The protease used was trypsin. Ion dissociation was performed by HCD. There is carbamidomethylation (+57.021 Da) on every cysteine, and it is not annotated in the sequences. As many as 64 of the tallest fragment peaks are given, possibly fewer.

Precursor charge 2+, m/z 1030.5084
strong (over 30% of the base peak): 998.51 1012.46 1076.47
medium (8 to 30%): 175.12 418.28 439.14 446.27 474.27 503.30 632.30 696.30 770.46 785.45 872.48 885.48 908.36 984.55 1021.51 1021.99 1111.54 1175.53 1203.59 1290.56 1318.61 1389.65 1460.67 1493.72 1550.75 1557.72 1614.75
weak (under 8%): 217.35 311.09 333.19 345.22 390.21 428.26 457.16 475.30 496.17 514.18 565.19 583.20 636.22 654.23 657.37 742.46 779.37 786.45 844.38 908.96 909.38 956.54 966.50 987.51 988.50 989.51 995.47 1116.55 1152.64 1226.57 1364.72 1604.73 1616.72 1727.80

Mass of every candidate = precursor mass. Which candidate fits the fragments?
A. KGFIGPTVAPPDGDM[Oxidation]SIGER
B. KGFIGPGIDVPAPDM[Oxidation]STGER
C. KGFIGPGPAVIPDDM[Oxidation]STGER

Chosen: B (KGFIGPGIDVPAPDM[Oxidation]STGER). Number of matched b and y ions: 10 for A, 18 for B and 12 for C.

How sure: 99%
Assignments:
175.12	y1
696.30	y6
1076.47	y10
1175.53	y11
1290.56	y12
1460.67	y14
1557.72	y15
779.37	y15++
1614.75	y16
333.19	b3
446.27	b4
503.30	b5
657.37	b7
770.46	b8
885.48	b9
984.55	b10
1152.64	b12
1364.72	b14
632.30	y6-CH4SO
844.38	y8-CH4SO
1012.46	y10-CH4SO
1111.54	y11-CH4SO
1226.57	y12-CH4SO
1493.72	y15-CH4SO
1550.75	y16-CH4SO
428.26	b4-H2O
418.28	a4
475.30	a5
742.46	a8
998.51	precursor-CH4SO++
1021.51	precursor-H2O++
1021.99	precursor-NH3++